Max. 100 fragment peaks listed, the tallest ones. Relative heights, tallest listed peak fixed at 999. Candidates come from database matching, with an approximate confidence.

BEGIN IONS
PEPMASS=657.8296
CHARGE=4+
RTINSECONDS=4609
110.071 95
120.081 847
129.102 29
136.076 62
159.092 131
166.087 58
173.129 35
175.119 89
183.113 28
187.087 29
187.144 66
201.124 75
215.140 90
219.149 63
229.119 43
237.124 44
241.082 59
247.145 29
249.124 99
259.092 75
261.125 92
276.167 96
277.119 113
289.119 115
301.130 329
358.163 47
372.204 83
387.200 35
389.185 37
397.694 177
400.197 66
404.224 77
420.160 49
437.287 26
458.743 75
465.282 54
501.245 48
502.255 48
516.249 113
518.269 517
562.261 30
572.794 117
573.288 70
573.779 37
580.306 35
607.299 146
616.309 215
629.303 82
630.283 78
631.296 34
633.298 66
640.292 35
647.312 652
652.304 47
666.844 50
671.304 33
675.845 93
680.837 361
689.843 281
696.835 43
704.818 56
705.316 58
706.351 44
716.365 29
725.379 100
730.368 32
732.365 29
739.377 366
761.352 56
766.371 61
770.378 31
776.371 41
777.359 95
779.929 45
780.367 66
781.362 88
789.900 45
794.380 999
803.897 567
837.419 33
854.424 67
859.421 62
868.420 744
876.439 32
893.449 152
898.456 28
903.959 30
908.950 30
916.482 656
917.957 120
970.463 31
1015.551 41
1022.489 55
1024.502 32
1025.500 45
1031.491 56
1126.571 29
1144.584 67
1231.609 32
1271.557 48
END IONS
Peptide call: TLLHDADAGHLSFVEEVFENQTR 90%
Formula: C115H174N32O39
Calculated mass: 2627.2616 Da
Precursor error: +10.5 ppm
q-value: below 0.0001
Protein: Dysferlin (Dysf, Q9ESD7)
Protein positions: 947-969
Taxon: Mus musculus
Measured neutral mass: 2627.289 Da
Stretches of unproven order: T1-L2, L3-H4, A6-D7, G9-H10
Peak identities: 175.12 = y1; 276.17 = y2; 404.22 = y3; 518.27 = y4; 647.31 = y5; 794.38 = y6; 397.69 = y6^2; 893.45 = y7; 1022.49 = y8; 215.14 = b2; 465.28 = b4; 580.31 = b5; 766.37 = b7; 837.42 = b8; 1031.49 = b10; 516.25 = b10^2; 1144.58 = b11; 572.79 = b11^2; 1231.61 = b12; 616.31 = b12^2; 689.84 = b13^2; 739.38 = b14^2; 803.90 = b15^2; 868.42 = b16^2; 917.96 = b17^2; 387.20 = y3-NH3; 501.25 = y4-NH3; 629.30 = y5-H2O; 630.28 = y5-NH3; 776.37 = y6-H2O; 777.36 = y6-NH3; 389.19 = y6-NH3^2; 1126.57 = b11-H2O; 607.30 = b12-H2O^2; 680.84 = b13-H2O^2; 730.37 = b14-H2O^2; 859.42 = b16-H2O^2; 908.95 = b17-H2O^2; 187.14 = a2; 437.29 = a4; 173.13 = internal LS-CO; 183.11 = internal LS-H2O; 201.12 = internal LS; 219.15 = internal FV-CO; 229.12 = internal VE; 241.08 = internal EE-H2O; 247.15 = internal FV; 249.12 = internal FE-CO; 259.09 = internal EE; 277.12 = internal FE; 358.16 = internal VEE; 110.07 = immonium H; 120.08 = immonium F

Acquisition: organism=Mus musculus. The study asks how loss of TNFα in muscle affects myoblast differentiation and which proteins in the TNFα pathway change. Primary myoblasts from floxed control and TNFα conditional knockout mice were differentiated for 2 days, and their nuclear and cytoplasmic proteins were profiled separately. The proteins were cleaved with trypsin. Spectra were acquired by HCD fragmentation; the instrument was Orbitrap Exploris 480.